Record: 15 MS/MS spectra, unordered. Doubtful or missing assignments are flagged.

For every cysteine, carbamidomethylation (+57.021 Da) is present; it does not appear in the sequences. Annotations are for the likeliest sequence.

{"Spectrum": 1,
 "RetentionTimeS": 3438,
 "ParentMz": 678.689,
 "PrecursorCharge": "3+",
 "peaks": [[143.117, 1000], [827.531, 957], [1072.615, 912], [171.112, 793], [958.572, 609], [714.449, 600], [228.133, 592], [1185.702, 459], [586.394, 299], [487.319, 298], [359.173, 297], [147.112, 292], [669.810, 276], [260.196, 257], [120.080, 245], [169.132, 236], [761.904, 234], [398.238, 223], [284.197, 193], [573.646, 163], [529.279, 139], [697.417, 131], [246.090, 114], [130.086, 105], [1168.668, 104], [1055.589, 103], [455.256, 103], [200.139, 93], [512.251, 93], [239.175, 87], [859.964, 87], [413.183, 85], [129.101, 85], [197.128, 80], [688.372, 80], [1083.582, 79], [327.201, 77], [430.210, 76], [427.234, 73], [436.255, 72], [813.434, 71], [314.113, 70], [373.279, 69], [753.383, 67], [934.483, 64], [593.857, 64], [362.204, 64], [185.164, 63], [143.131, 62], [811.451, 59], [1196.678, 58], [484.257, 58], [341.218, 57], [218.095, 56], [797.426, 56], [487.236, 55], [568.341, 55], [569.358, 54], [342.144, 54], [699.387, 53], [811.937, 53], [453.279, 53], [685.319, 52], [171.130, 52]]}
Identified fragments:
y1 147.11
y3 362.20
y7 797.43
y8 934.48
y12²⁺ 688.37
y13²⁺ 761.90
y14²⁺ 811.45
y15²⁺ 859.96
y15³⁺ 573.65
b4 413.18
b5 512.25
y1-H2O 129.10
y1-NH3 130.09
y13-NH3²⁺ 753.38
a5 484.26
immonium F 120.08
Call: [Gln->pyro-Glu]-QGFPVFNTLIHANHITNK (fairly confident, 90%)
Formula: C94H140N26O25; Source protein: DNA replication licensing factor MCM2 (mcm-2, Q9XXI9)

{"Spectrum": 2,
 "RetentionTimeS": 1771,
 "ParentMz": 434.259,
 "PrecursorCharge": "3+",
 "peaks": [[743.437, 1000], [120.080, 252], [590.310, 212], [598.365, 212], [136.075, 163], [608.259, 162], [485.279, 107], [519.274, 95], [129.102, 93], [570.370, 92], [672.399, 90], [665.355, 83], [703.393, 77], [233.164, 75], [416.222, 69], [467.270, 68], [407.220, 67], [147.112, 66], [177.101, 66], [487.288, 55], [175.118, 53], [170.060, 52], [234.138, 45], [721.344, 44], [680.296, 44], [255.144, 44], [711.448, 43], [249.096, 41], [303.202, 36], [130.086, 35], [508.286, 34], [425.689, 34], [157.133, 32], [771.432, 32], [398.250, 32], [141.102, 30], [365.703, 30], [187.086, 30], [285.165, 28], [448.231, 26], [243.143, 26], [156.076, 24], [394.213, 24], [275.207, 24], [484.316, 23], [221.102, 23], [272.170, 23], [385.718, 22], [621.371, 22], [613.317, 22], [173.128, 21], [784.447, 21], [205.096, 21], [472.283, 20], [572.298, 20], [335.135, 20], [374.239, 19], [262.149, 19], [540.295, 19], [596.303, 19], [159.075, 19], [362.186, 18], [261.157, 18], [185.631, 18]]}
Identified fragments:
y1 147.11
y3 303.20
y5 519.27
y6 590.31
y7 703.39
b2 285.17
b3 398.25
b4 485.28
b4²⁺ 243.14
b5 598.37
b6 711.45
y1-H2O 129.10
y1-NH3 130.09
y6-H2O 572.30
b4-H2O 467.27
b4-H2O²⁺ 234.14
a5 570.37
Call: RQISLLASEGVK (confident, 99%)
Formula: C56H101N17O18; Source protein: Probable arginine--tRNA ligase, cytoplasmic (rars-1, Q19825)

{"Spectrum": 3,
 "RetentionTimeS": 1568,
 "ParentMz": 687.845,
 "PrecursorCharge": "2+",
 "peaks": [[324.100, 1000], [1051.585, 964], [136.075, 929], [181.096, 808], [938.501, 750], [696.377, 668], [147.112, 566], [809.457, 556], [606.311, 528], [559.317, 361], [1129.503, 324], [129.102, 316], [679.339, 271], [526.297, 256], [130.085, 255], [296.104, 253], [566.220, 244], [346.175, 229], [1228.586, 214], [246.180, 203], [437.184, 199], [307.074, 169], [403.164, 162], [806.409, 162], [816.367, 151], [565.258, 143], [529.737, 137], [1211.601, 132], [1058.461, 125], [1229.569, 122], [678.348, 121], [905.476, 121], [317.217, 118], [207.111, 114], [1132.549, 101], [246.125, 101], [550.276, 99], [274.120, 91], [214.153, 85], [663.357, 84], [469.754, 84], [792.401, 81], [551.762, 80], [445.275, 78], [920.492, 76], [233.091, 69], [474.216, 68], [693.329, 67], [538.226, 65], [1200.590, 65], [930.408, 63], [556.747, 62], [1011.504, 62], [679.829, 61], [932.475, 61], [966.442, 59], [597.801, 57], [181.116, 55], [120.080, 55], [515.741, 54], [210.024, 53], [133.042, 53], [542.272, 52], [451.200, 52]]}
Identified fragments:
y1 147.11
y2 246.18
y3 317.22
y4 445.28
y5 559.32
y6 696.38
y7 809.46
y8 938.50
y8²⁺ 469.75
y9 1051.59
y9²⁺ 526.30
y10²⁺ 606.31
b2 324.10
b3 437.18
b4 566.22
b6 816.37
b7 930.41
b8 1058.46
b8²⁺ 529.74
b9 1129.50
b9²⁺ 565.26
y1-H2O 129.10
y1-NH3 130.09
y8-H2O 920.49
y10-NH3²⁺ 597.80
b9-NH3²⁺ 556.75
a2 296.10
a4 538.23
internal-CL-CO 246.13
internal-CL 274.12
internal-CLE 403.16
internal-HNQA 451.20
immonium C(cam) 133.04
immonium Y 136.08
Call: YCLELHNQAVK (confident, 99%)
Formula: C60H95N17O18S; Source protein: 26S proteasome non-ATPase regulatory subunit 3 (rpn-3, Q04908)

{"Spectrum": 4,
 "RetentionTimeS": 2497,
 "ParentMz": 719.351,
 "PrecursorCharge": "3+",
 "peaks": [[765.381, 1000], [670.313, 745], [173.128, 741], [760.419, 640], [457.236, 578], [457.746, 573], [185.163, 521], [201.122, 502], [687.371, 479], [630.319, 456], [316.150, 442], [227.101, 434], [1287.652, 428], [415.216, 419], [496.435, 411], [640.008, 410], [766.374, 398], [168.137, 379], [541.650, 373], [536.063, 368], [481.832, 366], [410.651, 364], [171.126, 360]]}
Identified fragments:
y7 765.38
y12²⁺ 670.31
b2 201.12
b3 316.15
b4 415.22
a2 173.13
Call: TVDVVTTTPAQM[Oxidation]MPTASSFR (tentative, 45%); TVDVVTTTPAQMM[Oxidation]PTASSFR (tentative, 45%)
Source protein: Uncharacterized protein (C08F8.3, S6FN37)

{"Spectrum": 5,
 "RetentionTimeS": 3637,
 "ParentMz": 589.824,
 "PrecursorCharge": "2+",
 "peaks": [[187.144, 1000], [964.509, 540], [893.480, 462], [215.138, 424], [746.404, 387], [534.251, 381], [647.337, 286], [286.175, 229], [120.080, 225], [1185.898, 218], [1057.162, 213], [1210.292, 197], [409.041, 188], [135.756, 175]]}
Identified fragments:
y4 534.25
y5 647.34
y6 746.40
y7 893.48
y8 964.51
b2 215.14
b3 286.18
a2 187.14
immonium F 120.08
Call: TLAFVLPMMR (confident, 99%)
Formula: C54H91N13O12S2; Source protein: Probable ATP-dependent RNA helicase DDX55 homolog (ZK512.2, P34640)

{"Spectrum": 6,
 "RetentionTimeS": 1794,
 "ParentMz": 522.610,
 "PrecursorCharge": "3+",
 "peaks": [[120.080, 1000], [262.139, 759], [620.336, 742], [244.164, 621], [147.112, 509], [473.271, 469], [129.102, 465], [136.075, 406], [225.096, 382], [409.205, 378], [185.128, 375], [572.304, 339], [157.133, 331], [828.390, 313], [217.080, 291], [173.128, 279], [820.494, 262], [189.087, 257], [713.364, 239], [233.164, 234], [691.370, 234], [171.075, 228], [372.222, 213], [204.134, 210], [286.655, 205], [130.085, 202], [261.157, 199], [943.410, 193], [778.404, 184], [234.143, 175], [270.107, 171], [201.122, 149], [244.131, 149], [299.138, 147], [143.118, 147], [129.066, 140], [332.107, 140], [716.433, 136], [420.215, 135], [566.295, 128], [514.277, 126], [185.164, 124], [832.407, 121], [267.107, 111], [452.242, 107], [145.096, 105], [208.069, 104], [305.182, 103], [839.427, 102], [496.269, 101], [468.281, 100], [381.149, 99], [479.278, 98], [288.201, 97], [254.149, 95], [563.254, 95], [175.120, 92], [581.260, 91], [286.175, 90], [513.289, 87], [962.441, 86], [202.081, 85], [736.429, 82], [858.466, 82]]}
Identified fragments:
y1 147.11
y2 244.16
y4 372.22
y5 473.27
y6 620.34
y7 691.37
y8 778.40
b2 185.13
b3 286.18
y1-H2O 129.10
y1-NH3 130.09
y10-NH3 962.44
b5-H2O 468.28
a2 157.13
immonium F 120.08
Call: IATVTTSNSAFTGAPK (confident, 99%)
Formula: C68H112N18O24; Source protein: GYF domain-containing protein gyf-1 (gyf-1, Q09237)

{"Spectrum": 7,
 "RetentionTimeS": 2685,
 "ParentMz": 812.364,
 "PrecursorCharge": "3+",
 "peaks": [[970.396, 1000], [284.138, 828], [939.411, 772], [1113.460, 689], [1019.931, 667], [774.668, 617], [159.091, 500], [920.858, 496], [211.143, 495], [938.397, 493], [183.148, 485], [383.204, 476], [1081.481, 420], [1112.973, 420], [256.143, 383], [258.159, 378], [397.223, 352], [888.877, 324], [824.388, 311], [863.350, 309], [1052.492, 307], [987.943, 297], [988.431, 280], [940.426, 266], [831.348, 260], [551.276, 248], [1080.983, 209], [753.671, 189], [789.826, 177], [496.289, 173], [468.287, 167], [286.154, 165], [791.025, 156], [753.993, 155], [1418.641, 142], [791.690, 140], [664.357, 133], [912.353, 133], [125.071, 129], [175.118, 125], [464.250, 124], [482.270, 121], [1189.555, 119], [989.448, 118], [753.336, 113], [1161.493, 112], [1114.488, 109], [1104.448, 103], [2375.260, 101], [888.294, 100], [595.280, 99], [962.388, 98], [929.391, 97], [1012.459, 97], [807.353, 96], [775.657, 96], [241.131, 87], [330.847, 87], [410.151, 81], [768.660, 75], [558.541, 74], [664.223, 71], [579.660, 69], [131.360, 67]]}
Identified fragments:
y1 175.12
y4 464.25
y5 551.28
y6 664.36
y7 824.39
y8 939.41
y9 1052.49
y10 1189.56
y10²⁺ 595.28
y13 1418.64
y14²⁺ 789.83
y15²⁺ 863.35
y16²⁺ 920.86
y17²⁺ 970.40
y18²⁺ 1019.93
y19²⁺ 1112.97
y20²⁺ 1161.49
y20³⁺ 774.67
b2 211.14
b3 397.22
b4 496.29
y2-H2O 258.16
y7-NH3 807.35
y15-CH4SO²⁺ 831.35
y16-NH3²⁺ 912.35
y17-CH4SO²⁺ 938.40
y19-NH3²⁺ 1104.45
a2 183.15
p-CH4SO³⁺ 791.03
internal-PW-CO 256.14
internal-PW 284.14
internal-WV 286.15
internal-PWV 383.20
internal-PWVV 482.27
immonium W 159.09
Call: LPWVVDM[Oxidation]CGGDHIDCLSSTTR (confident, 99%)
Formula: C101H159N29O35S3; Source protein: DnaJ homolog subfamily C member 10 (dnj-27, Q9XWE1)

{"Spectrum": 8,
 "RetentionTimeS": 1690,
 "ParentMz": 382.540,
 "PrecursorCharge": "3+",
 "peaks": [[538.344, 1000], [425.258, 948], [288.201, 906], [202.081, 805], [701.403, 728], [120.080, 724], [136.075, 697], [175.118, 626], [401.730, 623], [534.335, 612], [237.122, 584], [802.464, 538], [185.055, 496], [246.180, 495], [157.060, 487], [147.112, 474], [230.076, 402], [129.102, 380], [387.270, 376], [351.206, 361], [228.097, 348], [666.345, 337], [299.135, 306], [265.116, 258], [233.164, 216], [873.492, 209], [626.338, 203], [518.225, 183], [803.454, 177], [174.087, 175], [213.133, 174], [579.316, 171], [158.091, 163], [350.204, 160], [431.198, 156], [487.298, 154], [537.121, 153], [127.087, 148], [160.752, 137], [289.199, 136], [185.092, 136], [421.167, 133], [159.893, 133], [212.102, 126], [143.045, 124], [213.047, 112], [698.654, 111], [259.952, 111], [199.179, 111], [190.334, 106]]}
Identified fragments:
y1 175.12
y2 288.20
y3 425.26
y3²⁺ 213.13
y4 538.34
y5 701.40
y5²⁺ 351.21
y6 802.46
y6²⁺ 401.73
y7 873.49
b2 202.08
y1-NH3 158.09
b2-NH3 185.06
a2 174.09
internal-TY-CO 237.12
internal-TY 265.12
immonium Y 136.08
Call: SNAATYLHLR (confident, 99%)
Formula: C50H80N16O15; Source protein: Ral GTPase-activating protein subunit alpha/beta N-terminal domain-containing protein (hgap-2, A0A1I6CM66)

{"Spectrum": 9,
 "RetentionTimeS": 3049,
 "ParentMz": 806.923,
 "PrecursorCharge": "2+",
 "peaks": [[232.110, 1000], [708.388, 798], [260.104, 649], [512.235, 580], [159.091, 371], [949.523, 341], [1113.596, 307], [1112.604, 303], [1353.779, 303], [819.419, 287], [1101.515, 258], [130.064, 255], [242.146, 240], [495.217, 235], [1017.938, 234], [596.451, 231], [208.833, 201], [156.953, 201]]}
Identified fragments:
y6 708.39
y8 949.52
y9 1112.60
b2 260.10
y7-NH3 819.42
a2 232.11
Call: CVLQYLQPYSTIK (fairly confident, 90%)
Formula: C74H117N17O21S; Source protein: COP9 signalosome complex subunit 1 (csn-1, Q9GS00)

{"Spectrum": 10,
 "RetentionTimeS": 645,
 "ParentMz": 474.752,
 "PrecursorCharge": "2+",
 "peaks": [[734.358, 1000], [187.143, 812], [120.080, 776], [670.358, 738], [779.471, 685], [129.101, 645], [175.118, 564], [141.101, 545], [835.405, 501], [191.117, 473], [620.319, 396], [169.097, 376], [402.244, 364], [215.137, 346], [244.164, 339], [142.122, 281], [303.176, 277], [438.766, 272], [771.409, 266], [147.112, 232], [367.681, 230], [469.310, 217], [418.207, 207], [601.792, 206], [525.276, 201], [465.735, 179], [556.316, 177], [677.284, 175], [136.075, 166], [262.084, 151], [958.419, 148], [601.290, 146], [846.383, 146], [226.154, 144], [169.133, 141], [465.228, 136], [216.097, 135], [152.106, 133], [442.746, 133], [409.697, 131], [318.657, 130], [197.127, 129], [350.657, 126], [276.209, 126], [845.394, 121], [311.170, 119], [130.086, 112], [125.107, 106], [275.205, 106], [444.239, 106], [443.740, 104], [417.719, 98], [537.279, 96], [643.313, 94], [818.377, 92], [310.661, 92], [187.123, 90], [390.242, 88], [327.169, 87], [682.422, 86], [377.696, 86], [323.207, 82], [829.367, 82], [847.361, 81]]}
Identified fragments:
y1 175.12
y2 303.18
y3 402.24
y5 620.32
y5²⁺ 310.66
y6 734.36
y6²⁺ 367.68
y7 835.41
y7²⁺ 418.21
b2 215.14
y5-CH4SO 556.32
y6-CH4SO 670.36
y7-CH4SO 771.41
y7-NH3 818.38
y7-NH3²⁺ 409.70
b2-H2O 197.13
b3-H2O 311.17
a2 187.14
p-CH4SO²⁺ 442.75
Call: LTNM[Oxidation]AVQR (confident, 99%)
Formula: C38H69N13O13S; Source protein: Ubiquitin fusion degradation protein 1 homolog (ufd-1, Q19584)

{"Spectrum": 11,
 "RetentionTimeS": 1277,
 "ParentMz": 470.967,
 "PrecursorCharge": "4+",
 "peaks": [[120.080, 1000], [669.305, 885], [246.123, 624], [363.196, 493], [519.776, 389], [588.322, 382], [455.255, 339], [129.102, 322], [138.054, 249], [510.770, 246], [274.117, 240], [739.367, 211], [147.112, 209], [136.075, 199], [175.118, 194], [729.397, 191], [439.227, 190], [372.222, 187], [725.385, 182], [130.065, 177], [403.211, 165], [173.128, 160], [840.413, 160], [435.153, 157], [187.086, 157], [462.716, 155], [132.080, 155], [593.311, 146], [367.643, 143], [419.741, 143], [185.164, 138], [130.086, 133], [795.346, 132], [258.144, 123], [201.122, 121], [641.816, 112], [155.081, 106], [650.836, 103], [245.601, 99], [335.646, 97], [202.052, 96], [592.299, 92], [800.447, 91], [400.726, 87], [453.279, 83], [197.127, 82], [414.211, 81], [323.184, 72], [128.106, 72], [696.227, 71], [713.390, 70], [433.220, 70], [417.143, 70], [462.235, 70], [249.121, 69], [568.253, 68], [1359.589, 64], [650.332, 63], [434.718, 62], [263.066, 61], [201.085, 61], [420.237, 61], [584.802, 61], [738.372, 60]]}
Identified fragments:
y1 175.12
y3 403.21
y5 588.32
y6 725.39
y6²⁺ 363.20
y7²⁺ 419.74
y8²⁺ 455.26
y9²⁺ 519.78
y10²⁺ 593.31
y11²⁺ 650.33
b4 435.15
b6 696.23
y9-H2O²⁺ 510.77
y10-NH3²⁺ 584.80
y11-NH3²⁺ 641.82
b2-CH4SO 155.08
b4-H2O 417.14
internal-HGK 323.18
internal-HGKP 420.24
immonium F 120.08
Call: AM[Oxidation]DTM[Oxidation]NFEALHGKPMR (confident, 99%)
Formula: C78H125N23O25S3

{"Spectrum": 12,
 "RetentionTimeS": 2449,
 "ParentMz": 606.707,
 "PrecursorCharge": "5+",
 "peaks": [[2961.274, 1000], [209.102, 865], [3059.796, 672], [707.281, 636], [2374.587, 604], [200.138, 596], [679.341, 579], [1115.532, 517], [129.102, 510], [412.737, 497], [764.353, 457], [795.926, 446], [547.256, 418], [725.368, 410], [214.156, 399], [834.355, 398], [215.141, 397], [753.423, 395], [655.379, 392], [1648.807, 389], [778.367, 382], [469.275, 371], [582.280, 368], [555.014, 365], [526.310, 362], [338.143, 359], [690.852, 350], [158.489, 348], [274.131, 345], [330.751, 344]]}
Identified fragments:
y7 753.42
y8²⁺ 412.74
y9²⁺ 469.28
y10²⁺ 526.31
b2 209.10
b6 679.34
internal-AEH 338.14
Call: AHIEDLLAEHKEEM[Oxidation]NAMNLAVAHSLAR (doubtful, 35%); AHIEDLLAEHKEEMNAM[Oxidation]NLAVAHSLAR (doubtful, 25%); other (tentative, 40%)

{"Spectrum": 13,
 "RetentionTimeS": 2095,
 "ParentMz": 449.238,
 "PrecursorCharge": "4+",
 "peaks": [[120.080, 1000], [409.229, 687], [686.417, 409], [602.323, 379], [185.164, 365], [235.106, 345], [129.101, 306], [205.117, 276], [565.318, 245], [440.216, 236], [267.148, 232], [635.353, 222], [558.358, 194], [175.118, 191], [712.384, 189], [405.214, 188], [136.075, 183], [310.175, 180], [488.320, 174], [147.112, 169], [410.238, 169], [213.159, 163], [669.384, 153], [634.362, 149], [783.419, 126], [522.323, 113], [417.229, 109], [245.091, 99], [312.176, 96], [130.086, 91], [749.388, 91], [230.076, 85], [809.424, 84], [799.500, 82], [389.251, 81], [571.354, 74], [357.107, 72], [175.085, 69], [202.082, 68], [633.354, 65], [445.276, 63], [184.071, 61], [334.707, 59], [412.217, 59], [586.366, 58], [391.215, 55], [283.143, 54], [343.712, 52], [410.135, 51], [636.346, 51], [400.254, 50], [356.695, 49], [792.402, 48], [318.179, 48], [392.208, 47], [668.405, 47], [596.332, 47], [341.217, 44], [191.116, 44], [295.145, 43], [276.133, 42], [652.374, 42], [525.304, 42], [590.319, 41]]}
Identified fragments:
y1 175.12
y2 312.18
y3 409.23
y3²⁺ 205.12
y5 565.32
y6 712.38
y6²⁺ 356.70
y7 783.42
y11²⁺ 590.32
b2 230.08
y3-H2O 391.22
a2 202.08
internal-AFG 276.13
internal-KPGE 412.22
immonium F 120.08
Call: NDGSIKPGEIAFGVPHR (confident, 99%)
Formula: C79H124N24O24; Source protein: Vesicle-fusing ATPase (nsf-1, Q94392)

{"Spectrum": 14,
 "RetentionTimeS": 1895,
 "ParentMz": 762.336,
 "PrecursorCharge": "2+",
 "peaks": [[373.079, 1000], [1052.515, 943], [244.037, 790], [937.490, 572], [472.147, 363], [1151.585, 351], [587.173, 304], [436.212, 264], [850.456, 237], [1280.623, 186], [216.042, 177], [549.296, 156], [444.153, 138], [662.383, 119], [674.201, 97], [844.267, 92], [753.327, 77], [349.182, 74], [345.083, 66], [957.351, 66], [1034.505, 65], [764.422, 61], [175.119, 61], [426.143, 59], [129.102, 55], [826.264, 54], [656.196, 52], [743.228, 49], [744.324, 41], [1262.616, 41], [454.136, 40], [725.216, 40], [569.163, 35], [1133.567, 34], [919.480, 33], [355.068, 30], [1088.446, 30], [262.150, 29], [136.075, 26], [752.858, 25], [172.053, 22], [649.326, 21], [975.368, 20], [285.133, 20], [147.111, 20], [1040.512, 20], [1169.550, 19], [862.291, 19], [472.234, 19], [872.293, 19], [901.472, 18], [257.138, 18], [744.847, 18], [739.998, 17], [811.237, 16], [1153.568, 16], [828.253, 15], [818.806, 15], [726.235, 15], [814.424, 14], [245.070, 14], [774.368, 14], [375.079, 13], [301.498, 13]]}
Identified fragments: nothing assigned
Call: no confident match

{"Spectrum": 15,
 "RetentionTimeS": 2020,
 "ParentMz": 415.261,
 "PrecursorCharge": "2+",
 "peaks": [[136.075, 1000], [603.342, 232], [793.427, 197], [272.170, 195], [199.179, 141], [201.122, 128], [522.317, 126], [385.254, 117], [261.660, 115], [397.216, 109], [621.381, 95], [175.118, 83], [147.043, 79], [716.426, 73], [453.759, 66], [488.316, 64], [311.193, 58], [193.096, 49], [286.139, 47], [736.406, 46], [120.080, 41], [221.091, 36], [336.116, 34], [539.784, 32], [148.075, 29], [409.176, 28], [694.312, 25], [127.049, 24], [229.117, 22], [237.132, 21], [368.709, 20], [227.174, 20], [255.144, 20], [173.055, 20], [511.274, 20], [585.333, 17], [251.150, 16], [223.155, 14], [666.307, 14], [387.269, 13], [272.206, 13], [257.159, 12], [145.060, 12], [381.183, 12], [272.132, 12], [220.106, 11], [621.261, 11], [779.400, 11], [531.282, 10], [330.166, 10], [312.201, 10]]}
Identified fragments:
y1 175.12
y3 387.27
y4 488.32
y5 603.34
y6 716.43
b2 227.17
y2-NH3 257.16
y5-H2O 585.33
a2 199.18
Call: LLDTIVR (fairly confident, 85%); other (doubtful, 15%)
Formula: C37H68N10O11; Source protein: Exocyst complex component 6 (sec-15, Q18286)

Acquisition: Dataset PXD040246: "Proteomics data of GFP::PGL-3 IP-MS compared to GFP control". The biological material was derived from Caenorhabditis elegans. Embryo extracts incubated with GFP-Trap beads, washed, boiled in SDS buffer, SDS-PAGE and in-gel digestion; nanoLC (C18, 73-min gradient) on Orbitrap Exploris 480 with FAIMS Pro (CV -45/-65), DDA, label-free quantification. Recorded for this sample: material: embryos; treatment: heat stress (26 °C); extract: GFP-Trap immunoprecipitation. Enzyme used for proteolysis: trypsin. Spectra from Orbitrap Exploris 480, fragmentation method HCD.